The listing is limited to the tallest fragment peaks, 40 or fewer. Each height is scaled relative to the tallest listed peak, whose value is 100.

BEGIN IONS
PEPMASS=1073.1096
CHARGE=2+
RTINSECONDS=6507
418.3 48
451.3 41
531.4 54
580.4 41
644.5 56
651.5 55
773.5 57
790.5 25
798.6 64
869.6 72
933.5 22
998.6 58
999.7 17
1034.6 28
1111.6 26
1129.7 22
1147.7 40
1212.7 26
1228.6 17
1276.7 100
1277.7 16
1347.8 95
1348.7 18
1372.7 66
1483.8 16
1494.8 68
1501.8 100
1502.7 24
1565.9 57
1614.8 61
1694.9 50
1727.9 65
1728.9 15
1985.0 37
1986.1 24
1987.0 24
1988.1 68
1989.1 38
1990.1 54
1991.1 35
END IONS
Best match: (tmtpro)-LLIEC(cam)TLEAFAEK(tmtpro)
Chance of being right: 0.99
Calculated monoisotopic mass: 2144.2048 Da
Bond coverage: 12 of 12
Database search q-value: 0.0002
Residues whose order the peaks leave open: none
Matched peaks: 1501.8 -> y10; 1276.7 -> b8; 1347.8 -> b9; 869.6 -> y5; 1494.8 -> b10; 1372.7 -> y9; 1727.9 -> y12; 798.6 -> y4; 1614.8 -> y11; 998.6 -> y6; 773.5 -> b4; 1565.9 -> b11; 644.5 -> b3; 651.5 -> y3; 531.4 -> b2; 1694.9 -> b12; 418.3 -> b1; 580.4 -> y2; 451.3 -> y1; 1147.7 -> b7; 1034.6 -> b6; 1212.7 -> y8; 1111.6 -> y7; 1502.7 -> y10 M+1; 1129.7 -> b7-H2O; 933.5 -> b5; 1348.7 -> b9 M+1; 999.7 -> y6 M+1; 1483.8 -> y10-H2O; 1277.7 -> b8 M+1; 1728.9 -> y12 M+1

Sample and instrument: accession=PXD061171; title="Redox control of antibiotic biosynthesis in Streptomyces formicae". The sample was taken from Streptomyces formicae. Digested with trypsin. Fragmentation was carried out by CID, with Orbitrap Eclipse as the instrument. Expect fragment mass errors of up to 0.5 m/z.